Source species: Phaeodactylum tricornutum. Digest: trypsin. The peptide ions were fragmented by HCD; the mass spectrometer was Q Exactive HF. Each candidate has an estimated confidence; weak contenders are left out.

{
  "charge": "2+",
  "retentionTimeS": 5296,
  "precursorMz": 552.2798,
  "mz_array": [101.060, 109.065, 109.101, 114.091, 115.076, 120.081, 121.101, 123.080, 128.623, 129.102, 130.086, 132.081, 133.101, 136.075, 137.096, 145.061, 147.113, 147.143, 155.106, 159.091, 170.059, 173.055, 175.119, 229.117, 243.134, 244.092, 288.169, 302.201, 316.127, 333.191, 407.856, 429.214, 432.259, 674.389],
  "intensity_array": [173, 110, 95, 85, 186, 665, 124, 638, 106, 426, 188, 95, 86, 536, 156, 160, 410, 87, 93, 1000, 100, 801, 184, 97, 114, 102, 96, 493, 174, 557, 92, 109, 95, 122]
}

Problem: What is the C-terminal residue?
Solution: It is lysine (K).

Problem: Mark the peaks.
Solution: 147.113 -> y1 +K, 333.191 -> y2 +W, 432.259 -> y3 +V, 674.389 -> y5 +EL, 173.055 -> b2 +DG, 244.092 -> b3 +A, 129.102 -> y1-H2O, 130.086 -> y1-NH3, 145.061 -> a2, 243.134 -> int(EL), 316.127 -> int(WE), 429.214 -> int(WEL), 159.091 -> immonium W

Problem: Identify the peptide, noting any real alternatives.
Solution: DGAWELVWK
Confidence in the match: secure, 99%
Other contenders: none in contention

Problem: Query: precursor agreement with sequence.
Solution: Compared with the calculated m/z (552.2796), the error amounts to +0.3 ppm.

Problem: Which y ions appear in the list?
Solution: y1, y2, y3 and y5.

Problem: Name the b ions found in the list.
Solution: b2 and b3.